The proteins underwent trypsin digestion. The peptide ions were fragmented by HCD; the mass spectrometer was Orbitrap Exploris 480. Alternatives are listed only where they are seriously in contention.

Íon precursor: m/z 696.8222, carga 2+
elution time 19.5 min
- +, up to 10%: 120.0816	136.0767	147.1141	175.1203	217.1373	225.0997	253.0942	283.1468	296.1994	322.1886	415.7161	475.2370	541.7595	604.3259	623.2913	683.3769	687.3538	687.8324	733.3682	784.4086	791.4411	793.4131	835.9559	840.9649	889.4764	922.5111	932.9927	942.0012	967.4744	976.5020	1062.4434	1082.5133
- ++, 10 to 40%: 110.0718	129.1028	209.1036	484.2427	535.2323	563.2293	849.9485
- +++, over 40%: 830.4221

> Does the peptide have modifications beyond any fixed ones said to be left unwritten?
Modifications to report: none.

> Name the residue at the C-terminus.
The residue is arginine (R).

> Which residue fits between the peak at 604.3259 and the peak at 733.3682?
The peaks are 129.0423 apart, matching glutamate (E) with residue mass 129.0426.

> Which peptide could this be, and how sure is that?
FYDHPEMAAVGR
Match confidence: high

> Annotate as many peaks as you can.
y8 = 830.42, Imm-H = 110.07, a4 = 535.23, b4 = 563.23, y9^2 = 484.24, Imm-Y = 136.08, y1 = 175.12, y10 = 1082.51, internal-DH-28 = 225.10, Imm-F = 120.08, y6 = 604.33, y10^2 = 541.76, internal-DH = 253.09, y9 = 967.47, y11^2 = 623.29, a2 = 283.15, y7 = 733.37, y9-18^2 = 475.24, y8^2 = 415.72, b9 = 1062.44

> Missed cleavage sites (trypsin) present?
No, none.

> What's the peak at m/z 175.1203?
m/z 175.1203 corresponds to y1, i.e. the last residue (R), charge 1+.

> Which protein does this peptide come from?
Pyruvate-formate lyase-activating enzyme (SAMN02745219_02035, A0A1M6HLA4, Desulfofundulus thermosubterraneus), residues 13 to 24.